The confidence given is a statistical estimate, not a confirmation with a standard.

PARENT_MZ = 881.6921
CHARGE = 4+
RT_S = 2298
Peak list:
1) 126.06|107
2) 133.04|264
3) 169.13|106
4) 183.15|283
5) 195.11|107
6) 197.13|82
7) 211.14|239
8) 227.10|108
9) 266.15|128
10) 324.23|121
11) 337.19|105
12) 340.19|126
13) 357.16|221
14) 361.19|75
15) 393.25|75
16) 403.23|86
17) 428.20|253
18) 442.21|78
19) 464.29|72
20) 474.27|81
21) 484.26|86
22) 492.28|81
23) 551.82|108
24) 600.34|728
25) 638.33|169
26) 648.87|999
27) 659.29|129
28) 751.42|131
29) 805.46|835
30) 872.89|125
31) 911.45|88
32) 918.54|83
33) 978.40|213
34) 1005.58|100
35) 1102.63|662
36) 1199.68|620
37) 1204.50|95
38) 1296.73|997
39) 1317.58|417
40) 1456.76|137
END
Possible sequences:
- C[Carbamidomethyl]TEEGKWSPELPVC[Carbamidomethyl]APIIC[Carbamidomethyl]PPPSIPTFATLR	very likely
Modifications: carbamidomethylation on C1, carbamidomethylation on C14 and carbamidomethylation on C19 | Molecular formula: C158H247N39O46S3 | Precursor error: +1.2 ppm | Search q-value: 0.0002
Peak labels: 805.46 [y7], 403.23 [y7++], 918.54 [y8], 1005.58 [y9], 1102.63 [y10], 551.82 [y10++], 1199.68 [y11], 600.34 [y11++], 1296.73 [y12], 648.87 [y12++], 1456.76 [y13], 978.40 [b8], 1204.50 [b10], 1317.58 [b11], 659.29 [b11++], 872.89 [b15++], 133.04 [a1], 169.13 [internal-PV-CO], 183.15 [internal-LP-CO], 195.11 [internal-PP], 197.13 [internal-PV], 211.14 [internal-LP], 227.10 [internal-PE], 324.23 [internal-PII], 340.19 [internal-PEL], 357.16 [internal-PVC[Carbamidomethyl]], 428.20 [internal-PVC[Carbamidomethyl]A], 442.21 [internal-C[Carbamidomethyl]API], 484.26 [internal-PIIC[Carbamidomethyl]], 492.28 [internal-PPPSI], 638.33 [internal-PVC[Carbamidomethyl]API]

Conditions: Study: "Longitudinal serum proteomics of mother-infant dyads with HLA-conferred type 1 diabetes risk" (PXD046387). Sample from Homo sapiens. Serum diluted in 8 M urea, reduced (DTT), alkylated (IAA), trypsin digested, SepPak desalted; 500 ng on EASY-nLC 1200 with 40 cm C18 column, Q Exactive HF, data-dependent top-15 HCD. Sample conditions: material: serum; clinical group: HLA-conferred type 1 diabetes risk; time: time of delivery. For digestion, trypsin was used. Acquired on Q Exactive HF with HCD.